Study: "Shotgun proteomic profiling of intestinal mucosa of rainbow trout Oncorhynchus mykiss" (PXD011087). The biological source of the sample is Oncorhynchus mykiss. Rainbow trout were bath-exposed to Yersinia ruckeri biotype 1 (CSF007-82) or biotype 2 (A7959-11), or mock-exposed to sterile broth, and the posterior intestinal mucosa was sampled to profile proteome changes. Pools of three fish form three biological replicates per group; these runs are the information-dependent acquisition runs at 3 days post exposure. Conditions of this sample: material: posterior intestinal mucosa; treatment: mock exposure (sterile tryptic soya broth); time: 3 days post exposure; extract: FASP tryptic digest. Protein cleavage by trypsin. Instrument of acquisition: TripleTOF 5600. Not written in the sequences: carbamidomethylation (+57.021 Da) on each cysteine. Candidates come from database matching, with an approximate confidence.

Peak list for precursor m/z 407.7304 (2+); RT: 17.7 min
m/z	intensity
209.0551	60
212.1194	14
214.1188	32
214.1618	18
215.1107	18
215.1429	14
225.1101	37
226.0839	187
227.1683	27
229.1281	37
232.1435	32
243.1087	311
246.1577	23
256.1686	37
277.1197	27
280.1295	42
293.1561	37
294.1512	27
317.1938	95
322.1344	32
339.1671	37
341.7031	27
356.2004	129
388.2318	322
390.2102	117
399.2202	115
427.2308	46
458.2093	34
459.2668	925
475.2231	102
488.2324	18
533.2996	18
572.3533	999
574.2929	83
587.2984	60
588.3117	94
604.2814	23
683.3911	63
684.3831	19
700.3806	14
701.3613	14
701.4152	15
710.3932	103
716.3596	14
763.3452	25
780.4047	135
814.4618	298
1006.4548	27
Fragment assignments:
214.1188 internal AAA
215.1107 a2
226.0839 b2-NH3
229.1281 y2-NH3
243.1087 b2
246.1577 y2
256.1686 internal LAA
317.1938 y3
339.1671 b3-NH3
388.2318 y4
399.2202 parent-NH3^2+
427.2308 b4
459.2668 y5
572.3533 y6
683.3911 y7-NH3
Proposed peptides: {"NQLAAAAR": 0.99}
Modifications: none | Monoisotopic mass: 813.4457 Da | Bond coverage: 5 of 7 | Protein: Talin 1 (tln1, A0A8C7W056) | Position in protein: 1366-1373 | Taxon: Oncorhynchus mykiss | Measured neutral mass: 813.446 Da | Residues whose order the peaks leave open: N1-Q2, A7-R8